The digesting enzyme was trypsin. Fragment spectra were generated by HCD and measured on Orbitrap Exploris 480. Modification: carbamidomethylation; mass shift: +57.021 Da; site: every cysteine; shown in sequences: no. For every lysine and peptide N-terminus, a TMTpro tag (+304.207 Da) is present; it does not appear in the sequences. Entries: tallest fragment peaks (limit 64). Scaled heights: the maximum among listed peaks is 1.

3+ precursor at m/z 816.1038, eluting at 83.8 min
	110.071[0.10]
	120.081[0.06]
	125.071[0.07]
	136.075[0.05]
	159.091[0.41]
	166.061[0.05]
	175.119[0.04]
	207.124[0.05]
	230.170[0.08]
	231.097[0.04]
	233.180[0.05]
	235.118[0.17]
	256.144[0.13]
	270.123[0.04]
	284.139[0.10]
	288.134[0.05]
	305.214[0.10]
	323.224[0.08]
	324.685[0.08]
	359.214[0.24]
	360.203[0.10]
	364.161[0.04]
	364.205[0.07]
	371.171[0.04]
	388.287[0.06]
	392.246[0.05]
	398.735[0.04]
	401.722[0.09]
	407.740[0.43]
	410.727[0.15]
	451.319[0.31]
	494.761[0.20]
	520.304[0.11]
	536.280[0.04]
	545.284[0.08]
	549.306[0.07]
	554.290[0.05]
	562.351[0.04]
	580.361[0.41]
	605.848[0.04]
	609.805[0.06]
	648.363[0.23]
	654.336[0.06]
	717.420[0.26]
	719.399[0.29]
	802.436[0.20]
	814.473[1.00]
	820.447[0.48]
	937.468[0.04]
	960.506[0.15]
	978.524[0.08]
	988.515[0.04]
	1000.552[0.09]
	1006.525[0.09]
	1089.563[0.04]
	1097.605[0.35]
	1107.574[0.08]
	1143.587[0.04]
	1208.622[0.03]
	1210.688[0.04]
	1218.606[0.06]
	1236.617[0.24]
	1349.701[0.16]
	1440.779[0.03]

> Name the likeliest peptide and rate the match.
SGAQATWTELPWPHEK (99%)

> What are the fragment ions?
110.07 (immonium H), 159.09 (immonium W), 207.12 (internal PH-CO), 231.10 (internal TE), 235.12 (internal PH), 256.14 (internal PW-CO), 270.12 (internal TW-H2O), 284.14 (internal PW), 288.13 (internal TW), 305.21 (tag ion), 359.21 (y3²⁺), 364.16 (internal PHE), 392.25 (b1), 398.74 (y4-H2O²⁺), 407.74 (y4²⁺), 451.32 (y1), 520.30 (b3), 549.31 (y6²⁺), 562.35 (y2-H2O), 580.36 (y2), 605.85 (y7²⁺), 648.36 (b4), 717.42 (y3), 719.40 (b5), 802.44 (b6-H2O), 814.47 (y4), 820.45 (b6), 978.52 (a7), 988.52 (b7-H2O), 1000.55 (y5), 1006.53 (b7), 1089.56 (b8-H2O), 1097.61 (y6), 1107.57 (b8), 1208.62 (a9), 1210.69 (y7), 1218.61 (b9-H2O), 1236.62 (b9), 1349.70 (b10), 1440.78 (y9)

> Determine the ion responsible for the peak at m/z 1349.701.
The annotation at m/z 1349.701 is b10, which stands for the first 10 residues (SGAQATWTEL), charge 1+.

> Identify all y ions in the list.
y1, y2, y3, y4, y5, y6, y7 and y9.

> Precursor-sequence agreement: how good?
The theoretical m/z is 816.1052, which gives an error of -1.7 ppm.